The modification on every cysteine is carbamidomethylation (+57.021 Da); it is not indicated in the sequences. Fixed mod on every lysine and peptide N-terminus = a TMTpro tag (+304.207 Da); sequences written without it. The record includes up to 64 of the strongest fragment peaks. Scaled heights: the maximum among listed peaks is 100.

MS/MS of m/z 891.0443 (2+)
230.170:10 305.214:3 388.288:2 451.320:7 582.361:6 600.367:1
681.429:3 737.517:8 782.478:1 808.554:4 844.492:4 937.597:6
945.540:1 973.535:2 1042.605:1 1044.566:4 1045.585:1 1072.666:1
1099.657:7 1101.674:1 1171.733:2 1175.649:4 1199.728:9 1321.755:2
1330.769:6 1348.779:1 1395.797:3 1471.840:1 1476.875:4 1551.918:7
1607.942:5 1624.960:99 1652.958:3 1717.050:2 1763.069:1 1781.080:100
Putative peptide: KAEYVMK
Match confidence: high
Share of listed intensity explained: 51% | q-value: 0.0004 | Organism: Python bivittatus | Order taken from the database: none
Matched peaks: 451.320 -> y1, 582.361 -> y2, 681.429 -> y3, 844.492 -> y4, 973.535 -> y5, 1044.566 -> y6, 737.517 -> b1, 808.554 -> b2, 937.597 -> b3, 1199.728 -> b5, 600.367 -> b5^2, 1330.769 -> b6, 1171.733 -> a5, 1781.080 -> prec, 305.214 -> intact tag

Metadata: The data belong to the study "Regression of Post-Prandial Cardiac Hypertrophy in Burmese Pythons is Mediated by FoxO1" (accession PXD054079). Taxon: Python bivittatus. Experimental condition: material: heart ventricle tissue; mixed: pooled feeding timepoints (TMT multiplex). The sample was digested using trypsin. Spectra from Q Exactive HF-X. Processing: isotope clusters collapsed and converted to charge 1; other peaks left as measured.